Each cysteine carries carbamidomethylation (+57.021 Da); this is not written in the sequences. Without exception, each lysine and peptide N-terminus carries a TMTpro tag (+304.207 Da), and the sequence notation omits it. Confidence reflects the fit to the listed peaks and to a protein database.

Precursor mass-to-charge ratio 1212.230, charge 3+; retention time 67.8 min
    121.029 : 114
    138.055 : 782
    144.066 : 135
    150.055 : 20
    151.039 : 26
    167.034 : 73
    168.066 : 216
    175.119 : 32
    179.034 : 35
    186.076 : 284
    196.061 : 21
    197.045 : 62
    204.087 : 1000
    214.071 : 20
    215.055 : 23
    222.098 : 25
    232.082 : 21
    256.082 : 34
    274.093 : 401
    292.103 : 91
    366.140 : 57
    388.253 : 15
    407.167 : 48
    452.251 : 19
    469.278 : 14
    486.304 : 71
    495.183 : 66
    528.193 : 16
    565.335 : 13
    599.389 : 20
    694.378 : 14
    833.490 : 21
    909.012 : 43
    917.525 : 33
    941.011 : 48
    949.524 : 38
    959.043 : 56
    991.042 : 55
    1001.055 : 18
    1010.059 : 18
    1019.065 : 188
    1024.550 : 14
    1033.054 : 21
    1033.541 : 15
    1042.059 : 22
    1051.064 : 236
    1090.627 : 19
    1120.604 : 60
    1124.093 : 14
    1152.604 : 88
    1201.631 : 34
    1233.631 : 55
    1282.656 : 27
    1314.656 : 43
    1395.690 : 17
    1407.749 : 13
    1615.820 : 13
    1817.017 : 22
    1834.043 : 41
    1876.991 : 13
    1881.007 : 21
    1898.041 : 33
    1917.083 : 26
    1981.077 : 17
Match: M(ox)IEN(HexNAc4Hex3Fuc1NeuAc1)GSLSFLPTLR isolated at M+1 (prob. 0.90)
Molecular formula: C145[13C]7H250N24[15N]2O72S; Calculated monoisotopic mass: 3632.6597 Da; Cleavages seen: 8 of 13; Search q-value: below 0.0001; From protein: Biglycan (BGN, P21810); Position in protein: 267-280; Measured neutral mass: 3633.668 Da (M+1 peak); Order not shown by the fragments: G5-L7, S8-F9, P11-L13
Peak identities:
HexNAc fragment oxonium 138.055
HexNAc fragment oxonium 144.066
HexNAc-2H2O oxonium 168.066
y1 175.119
HexNAc-H2O oxonium 186.076
HexNAc oxonium 204.087
NeuAc-H2O oxonium 274.093
NeuAc oxonium 292.103
HexHexNAc oxonium 366.140
b1 452.251
y4-NH3 469.278
y4 486.304
Hex2HexNAc oxonium 528.193
b2 565.335
y5 599.389
b3 694.378
y7 833.490
Y0 2+ 949.524
Y1 2+ 1051.064
y10 1090.627
Y1+Fuc 2+ 1124.093
Y3 2+ 1233.631
Y4 2+ 1314.656
Y0 1898.041

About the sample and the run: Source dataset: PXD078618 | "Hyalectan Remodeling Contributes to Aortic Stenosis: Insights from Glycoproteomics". Sample: Homo sapiens. The protein sample was treated with trypsin for digestion. Instrument and fragmentation method: Orbitrap Ascend, HCD.